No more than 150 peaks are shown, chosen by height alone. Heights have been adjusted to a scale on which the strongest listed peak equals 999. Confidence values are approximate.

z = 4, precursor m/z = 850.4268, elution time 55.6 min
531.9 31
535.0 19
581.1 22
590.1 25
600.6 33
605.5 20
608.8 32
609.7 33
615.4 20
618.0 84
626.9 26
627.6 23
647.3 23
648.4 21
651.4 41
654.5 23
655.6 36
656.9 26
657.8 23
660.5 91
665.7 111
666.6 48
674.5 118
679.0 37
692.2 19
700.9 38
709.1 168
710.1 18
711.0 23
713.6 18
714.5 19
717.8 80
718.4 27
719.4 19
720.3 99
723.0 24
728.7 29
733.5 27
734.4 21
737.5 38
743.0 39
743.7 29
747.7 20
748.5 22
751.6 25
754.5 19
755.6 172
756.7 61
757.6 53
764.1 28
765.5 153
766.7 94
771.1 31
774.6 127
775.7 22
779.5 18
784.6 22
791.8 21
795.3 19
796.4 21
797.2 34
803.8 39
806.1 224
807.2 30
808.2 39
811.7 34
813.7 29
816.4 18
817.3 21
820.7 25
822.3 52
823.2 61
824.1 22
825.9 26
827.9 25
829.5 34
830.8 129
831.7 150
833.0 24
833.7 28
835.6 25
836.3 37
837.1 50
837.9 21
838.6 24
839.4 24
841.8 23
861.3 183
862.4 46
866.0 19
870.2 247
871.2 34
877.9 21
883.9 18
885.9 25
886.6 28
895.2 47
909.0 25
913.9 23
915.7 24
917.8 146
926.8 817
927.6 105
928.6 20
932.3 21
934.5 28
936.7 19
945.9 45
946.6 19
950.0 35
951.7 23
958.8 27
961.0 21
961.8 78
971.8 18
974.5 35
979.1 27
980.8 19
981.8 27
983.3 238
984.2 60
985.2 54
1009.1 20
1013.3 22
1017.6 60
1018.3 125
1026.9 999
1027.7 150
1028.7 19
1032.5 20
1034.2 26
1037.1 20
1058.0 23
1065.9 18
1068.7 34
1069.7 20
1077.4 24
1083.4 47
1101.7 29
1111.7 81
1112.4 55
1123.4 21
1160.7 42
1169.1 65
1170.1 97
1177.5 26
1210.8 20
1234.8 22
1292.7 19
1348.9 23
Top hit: GLEM[Oxidation]ASKNSQDGISLIQTAEGALTETHAILQR
Assignment confidence: high, 99%
Modified residues: oxidation on M4; Elemental formula: C142H240N42O52S; Calculated monoisotopic mass: 3397.7147 Da; Precursor error: -10.8 ppm; Explained intensity: 41%; Bond coverage: 9 of 31; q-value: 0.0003; Observed mass: 3397.678 Da; Stretches of unproven order: G1-S9, Q10-D11, G12-I13, A19-T26, H27-R32
Fragment assignments: 618.0 -> b12++ or y17+++, 674.5 -> b13++, 717.8 -> b14++, 720.3 -> y13++ or y6-NH3+, 737.5 -> y6+, 755.6 -> y14++, 774.6 -> b15++, 806.1 -> y15++, 830.8 -> b16++, 870.2 -> y16++, 926.8 -> y17++, 934.5 -> b9+, 983.3 -> y18++, 1026.9 -> y19++, 1111.7 -> y21++, 1177.5 -> b11+

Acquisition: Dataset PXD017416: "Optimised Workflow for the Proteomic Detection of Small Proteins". The material is from Bacillus subtilis subsp. subtilis str. 168. Sample details: strain: 168 trp+; material: cells (intracellular proteins); extract: Arg-C digest; method: LTQ Orbitrap Elite, CID. The peptide ions were fragmented by CID. Fragment m/z values are accurate only to about 0.5.